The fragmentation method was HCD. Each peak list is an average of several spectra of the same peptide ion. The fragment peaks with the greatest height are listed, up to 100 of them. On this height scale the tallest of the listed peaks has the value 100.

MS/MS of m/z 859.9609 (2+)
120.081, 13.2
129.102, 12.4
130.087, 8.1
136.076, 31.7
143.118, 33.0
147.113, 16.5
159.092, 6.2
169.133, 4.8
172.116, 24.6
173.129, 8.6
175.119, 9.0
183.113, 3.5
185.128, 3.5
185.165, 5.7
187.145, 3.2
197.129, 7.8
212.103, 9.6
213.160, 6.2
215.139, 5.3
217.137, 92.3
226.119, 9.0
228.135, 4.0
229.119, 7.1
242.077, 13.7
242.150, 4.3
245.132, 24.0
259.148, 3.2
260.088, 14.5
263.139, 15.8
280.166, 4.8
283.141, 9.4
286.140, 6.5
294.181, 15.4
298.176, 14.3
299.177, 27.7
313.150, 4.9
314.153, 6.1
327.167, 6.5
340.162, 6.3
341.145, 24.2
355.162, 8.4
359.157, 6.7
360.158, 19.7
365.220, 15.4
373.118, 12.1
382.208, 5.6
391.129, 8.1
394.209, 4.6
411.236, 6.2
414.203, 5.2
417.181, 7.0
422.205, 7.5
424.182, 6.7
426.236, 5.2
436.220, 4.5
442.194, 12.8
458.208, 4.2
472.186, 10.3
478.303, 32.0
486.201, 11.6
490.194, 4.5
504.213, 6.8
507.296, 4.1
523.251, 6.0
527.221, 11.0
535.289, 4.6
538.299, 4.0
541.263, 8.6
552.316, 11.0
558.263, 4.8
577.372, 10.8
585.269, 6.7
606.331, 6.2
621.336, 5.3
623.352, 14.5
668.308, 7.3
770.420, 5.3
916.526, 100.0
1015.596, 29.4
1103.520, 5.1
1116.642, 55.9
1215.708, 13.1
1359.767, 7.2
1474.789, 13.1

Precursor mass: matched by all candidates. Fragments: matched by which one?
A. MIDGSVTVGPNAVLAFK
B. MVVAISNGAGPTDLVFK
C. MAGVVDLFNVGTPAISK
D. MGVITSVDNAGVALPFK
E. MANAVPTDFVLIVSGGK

Answer: A
Matching the b and y ions to the spectrum gives 15 for A, 3 for B, 2 for C, 3 for D and 1 for E.

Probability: 99%
Matched peaks:
ion	m/z
imm F	120.081
y1-18	129.102
y1-17	130.087
y1	147.113
int LA	185.128
int VL-28	185.165
int PN	212.103
int VL	213.160
a2	217.137
int ID	229.119
int DGS-18	242.077
b2	245.132
int DGS	260.088
int PNA	283.141
int IDG	286.140
y2	294.181
int GPNA	340.162
int DGSV	359.157
b3	360.158
y3	365.220
int PNAV	382.208
b4	417.181
y4	478.303
b5-18	486.201
b5	504.213
y5	577.372
b6-18	585.269
y9	916.526
y10	1015.596
y11	1116.642
y12	1215.708
y14	1359.767
y15	1474.789